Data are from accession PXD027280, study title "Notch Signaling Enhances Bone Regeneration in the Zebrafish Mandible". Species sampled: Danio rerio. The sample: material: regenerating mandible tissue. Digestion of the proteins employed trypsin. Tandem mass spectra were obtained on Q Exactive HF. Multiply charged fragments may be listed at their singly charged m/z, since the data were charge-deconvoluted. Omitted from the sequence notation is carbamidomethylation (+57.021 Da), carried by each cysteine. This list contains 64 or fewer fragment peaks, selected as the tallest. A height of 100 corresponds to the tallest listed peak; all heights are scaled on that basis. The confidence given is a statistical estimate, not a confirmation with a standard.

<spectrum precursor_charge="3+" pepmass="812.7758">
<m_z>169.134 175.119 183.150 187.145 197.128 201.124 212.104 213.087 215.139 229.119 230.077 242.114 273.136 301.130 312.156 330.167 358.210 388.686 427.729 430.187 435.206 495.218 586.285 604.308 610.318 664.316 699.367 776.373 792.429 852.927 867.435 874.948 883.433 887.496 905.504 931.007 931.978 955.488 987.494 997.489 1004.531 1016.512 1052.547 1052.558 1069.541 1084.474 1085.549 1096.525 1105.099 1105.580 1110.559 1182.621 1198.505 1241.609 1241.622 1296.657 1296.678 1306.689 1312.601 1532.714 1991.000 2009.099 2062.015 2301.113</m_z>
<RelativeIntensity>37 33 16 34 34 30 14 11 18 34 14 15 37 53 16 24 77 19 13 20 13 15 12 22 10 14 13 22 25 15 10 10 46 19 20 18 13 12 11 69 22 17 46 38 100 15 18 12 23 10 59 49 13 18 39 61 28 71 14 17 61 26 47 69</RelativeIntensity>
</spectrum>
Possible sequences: {"VETVFSHVLKPFPTHITQAER": "99%"}
Modifications: none | Monoisotopic mass: 2435.2961 Da | Mass error: +3.9 ppm | Explained intensity: 19% | Cleavages seen: 11 of 20 | Species: Danio rerio | Observed mass: 2435.306 Da | Order taken from the database: V1-E2, H7-K10, P11-F12, H15-I16, T17-E20
Marked peaks: 175.119 = y(1), 201.124 = a(2), 229.119 = b(2), 312.156 = b(3)-H2O, 330.167 = b(3), 427.729 = y(7)++, 586.285 = y(5)-H2O, 604.308 = y(5), 699.367 = y(6)-H2O, 887.496 = y(15)++, 931.007 = y(16)++, 955.488 = y(8), 1004.531 = y(17)++, 1052.547 = y(9), 1296.678 = y(11)